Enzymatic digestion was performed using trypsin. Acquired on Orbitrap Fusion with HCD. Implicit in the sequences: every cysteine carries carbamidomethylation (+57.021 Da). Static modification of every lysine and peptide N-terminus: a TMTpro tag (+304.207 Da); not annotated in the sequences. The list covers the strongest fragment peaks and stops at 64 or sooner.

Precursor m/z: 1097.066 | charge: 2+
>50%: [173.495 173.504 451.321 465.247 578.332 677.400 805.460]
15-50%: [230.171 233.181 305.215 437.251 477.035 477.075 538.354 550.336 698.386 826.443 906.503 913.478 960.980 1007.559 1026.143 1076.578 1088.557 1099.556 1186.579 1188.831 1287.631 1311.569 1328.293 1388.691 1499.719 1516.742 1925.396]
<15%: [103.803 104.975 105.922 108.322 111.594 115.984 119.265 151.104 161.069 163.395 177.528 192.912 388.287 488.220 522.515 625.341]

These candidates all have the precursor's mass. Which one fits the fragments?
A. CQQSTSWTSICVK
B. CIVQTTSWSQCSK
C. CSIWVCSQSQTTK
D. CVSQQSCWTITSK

CIVQTTSWSQCSK (B). Matched b and y ions stand at 2 for A, 16 for B, 2 for C and 3 for D.

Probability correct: 99%
Identified fragments:
whole tag: 305.215
a1: 437.251
y1: 451.321
b1: 465.247
y2: 538.354
a2: 550.336
b2: 578.332
b3: 677.400
y3: 698.386
b4: 805.460
y4: 826.443
b5: 906.503
y5: 913.478
b6: 1007.559
b7-H2O: 1076.578
precursor-NH3 2+: 1088.557
y6: 1099.556
y7: 1186.579
y8: 1287.631
y9: 1388.691
y10-NH3: 1499.719
y10: 1516.742